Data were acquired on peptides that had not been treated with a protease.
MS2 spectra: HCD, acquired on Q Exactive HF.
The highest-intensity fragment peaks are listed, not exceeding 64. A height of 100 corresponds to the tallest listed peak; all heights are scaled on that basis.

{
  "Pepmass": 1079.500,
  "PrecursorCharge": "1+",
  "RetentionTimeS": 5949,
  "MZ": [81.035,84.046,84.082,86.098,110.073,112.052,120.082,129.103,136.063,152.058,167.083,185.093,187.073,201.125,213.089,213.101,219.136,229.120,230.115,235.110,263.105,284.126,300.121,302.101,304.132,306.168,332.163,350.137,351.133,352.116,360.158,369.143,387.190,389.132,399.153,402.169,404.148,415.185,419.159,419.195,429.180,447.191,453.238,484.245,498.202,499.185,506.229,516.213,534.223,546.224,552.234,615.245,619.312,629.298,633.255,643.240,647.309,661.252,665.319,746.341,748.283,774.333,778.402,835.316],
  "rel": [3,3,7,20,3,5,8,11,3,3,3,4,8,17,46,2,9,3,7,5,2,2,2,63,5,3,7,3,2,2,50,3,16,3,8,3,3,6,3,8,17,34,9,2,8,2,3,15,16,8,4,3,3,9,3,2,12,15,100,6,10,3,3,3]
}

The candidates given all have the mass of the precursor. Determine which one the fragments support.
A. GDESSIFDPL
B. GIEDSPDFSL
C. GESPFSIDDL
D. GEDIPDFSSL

The answer is GEDIPDFSSL, option D. Ion types: b and y; matched: 3 for A, 3 for B, 1 for C and 9 for D.

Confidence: very strong, 99%
Assigned peaks: 665.319 -> y6+; 302.101 -> b3+; 360.158 -> internal PDF; 447.191 -> internal PDFS; 86.098 -> immonium L/I; 201.125 -> y2-H2O+; 387.190 -> a4+; 534.223 -> internal PDFSS; 647.309 -> y6-H2O+; 453.238 -> y4+; 219.136 -> y2+; 187.073 -> b2+; 120.082 -> immonium F; 415.185 -> b4+; 746.341 -> a7+; 778.402 -> y7+; 350.137 -> internal DFS; 306.168 -> y3+; 84.046 -> immonium E-H2O; 774.333 -> b7+